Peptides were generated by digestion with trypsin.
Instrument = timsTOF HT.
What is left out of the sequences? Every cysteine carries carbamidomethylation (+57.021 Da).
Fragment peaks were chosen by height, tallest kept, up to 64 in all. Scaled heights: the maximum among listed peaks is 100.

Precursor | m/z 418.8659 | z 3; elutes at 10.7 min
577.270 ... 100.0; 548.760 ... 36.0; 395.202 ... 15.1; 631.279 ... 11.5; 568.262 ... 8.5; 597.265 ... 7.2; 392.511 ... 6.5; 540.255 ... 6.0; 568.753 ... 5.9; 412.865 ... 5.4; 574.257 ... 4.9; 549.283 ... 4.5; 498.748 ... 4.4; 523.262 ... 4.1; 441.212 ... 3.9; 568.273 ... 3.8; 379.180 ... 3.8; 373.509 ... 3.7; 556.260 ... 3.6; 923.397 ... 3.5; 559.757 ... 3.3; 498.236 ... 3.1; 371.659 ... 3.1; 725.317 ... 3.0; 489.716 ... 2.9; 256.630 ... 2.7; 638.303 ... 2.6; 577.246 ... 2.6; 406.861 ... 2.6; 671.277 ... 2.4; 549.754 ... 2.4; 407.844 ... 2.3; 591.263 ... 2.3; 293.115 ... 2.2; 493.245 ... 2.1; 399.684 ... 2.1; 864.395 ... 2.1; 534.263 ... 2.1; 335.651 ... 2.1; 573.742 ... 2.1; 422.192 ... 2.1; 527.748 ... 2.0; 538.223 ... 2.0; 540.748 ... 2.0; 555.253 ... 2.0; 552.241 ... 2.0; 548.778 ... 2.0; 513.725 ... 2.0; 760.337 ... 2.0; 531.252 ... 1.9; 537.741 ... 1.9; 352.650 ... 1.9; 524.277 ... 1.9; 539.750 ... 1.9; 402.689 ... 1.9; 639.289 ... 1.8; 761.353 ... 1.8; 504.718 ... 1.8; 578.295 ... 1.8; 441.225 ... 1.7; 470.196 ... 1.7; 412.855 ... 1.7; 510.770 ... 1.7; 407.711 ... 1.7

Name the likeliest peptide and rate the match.
TGTNRSDQYGR
Confidence: firm
Alternatives: none close

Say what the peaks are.
- y10++, 577.270
- y9++, 548.760
- y3, 395.202
- y10-H2O++, 568.262
- y9-NH3++, 540.255
- y10-NH3++, 568.753
- precursor-H2O+++, 412.865
- y4, 523.262
- y7++, 441.212
- y8++, 498.236
- y6, 725.317
- y8-NH3++, 489.716
- b5-H2O++, 256.630
- y7-NH3, 864.395
- b10++, 540.748
- y9-H2O++, 539.750

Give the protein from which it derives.
Protease 1 (P15636, Achromobacter lyticus), residues 424 to 434.

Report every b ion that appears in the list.
b10.